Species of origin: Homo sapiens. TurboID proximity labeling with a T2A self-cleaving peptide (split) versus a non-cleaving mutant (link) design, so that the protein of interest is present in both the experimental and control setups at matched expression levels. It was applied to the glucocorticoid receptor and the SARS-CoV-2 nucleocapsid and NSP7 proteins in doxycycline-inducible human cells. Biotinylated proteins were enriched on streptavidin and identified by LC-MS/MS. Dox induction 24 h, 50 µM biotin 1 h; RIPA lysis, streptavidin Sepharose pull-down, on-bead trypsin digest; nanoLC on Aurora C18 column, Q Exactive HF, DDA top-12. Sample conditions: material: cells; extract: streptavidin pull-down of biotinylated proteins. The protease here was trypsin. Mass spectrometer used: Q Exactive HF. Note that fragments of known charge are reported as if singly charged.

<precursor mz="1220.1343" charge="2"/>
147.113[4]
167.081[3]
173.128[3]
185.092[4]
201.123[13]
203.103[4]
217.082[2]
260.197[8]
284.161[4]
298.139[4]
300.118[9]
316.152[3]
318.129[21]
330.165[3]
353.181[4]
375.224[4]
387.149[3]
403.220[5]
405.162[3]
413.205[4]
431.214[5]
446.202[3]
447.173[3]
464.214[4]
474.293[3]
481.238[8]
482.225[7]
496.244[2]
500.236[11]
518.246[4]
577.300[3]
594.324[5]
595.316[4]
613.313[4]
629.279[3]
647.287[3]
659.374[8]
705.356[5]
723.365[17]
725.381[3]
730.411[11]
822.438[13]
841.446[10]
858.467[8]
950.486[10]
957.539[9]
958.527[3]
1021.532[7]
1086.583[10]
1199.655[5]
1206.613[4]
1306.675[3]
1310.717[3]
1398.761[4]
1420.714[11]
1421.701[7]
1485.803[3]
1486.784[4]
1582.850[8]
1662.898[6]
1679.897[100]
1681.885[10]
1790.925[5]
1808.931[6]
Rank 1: TTDISIEPPSAQLEVQAGQVDLK (prob. 99%)
Mods: none
Chemical formula: C105H175N27O39
Calculated monoisotopic mass: 2438.2540 Da
Precursor error: -0.0 ppm
Explained intensity: 68%
Backbone bonds with an ion: 19 of 22
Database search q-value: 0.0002
Neutral mass: 2438.254 Da
Order not fixed by the main ion series: A11-Q12, G18-Q19
Annotation:
147.113[4] <y1>
167.081[3] <none>
173.128[3] <internal IS-28>
185.092[4] <b2-18>
201.123[13] <internal IS>
203.103[4] <b2>
217.082[2] <internal TD>
260.197[8] <y2>
284.161[4] <none>
298.139[4] <internal DIS-18>
300.118[9] <b3-18>
316.152[3] <internal DIS>
318.129[21] <b3>
330.165[3] <internal TDI>
353.181[4] <internal PPSA>
375.224[4] <y3>
387.149[3] <none>
403.220[5] <a4>
405.162[3] <none>
413.205[4] <b4-18>
431.214[5] <b4>
446.202[3] <none>
447.173[3] <none>
464.214[4] <none>
474.293[3] <y4>
481.238[8] <internal PPSAQ>
482.225[7] <none>
496.244[2] <none>
500.236[11] <b5-18>
518.246[4] <b5>
577.300[3] <none>
594.324[5] <internal PPSAQL>
595.316[4] <none>
613.313[4] <none>
629.279[3] <none>
647.287[3] <none>
659.374[8] <y6>
705.356[5] <none>
723.365[17] <none>
725.381[3] <none>
730.411[11] <y7>
822.438[13] <none>
841.446[10] <y8-17>
858.467[8] <y8>
950.486[10] <none>
957.539[9] <y9>
958.527[3] <none>
1021.532[7] <none>
1086.583[10] <y10>
1199.655[5] <y11>
1206.613[4] <none>
1306.675[3] <none>
1310.717[3] <none>
1398.761[4] <y13>
1420.714[11] <none>
1421.701[7] <none>
1485.803[3] <y14>
1486.784[4] <none>
1582.850[8] <y15>
1662.898[6] <none>
1679.897[100] <y16>
1681.885[10] <none>
1790.925[5] <y17-18>
1808.931[6] <y17>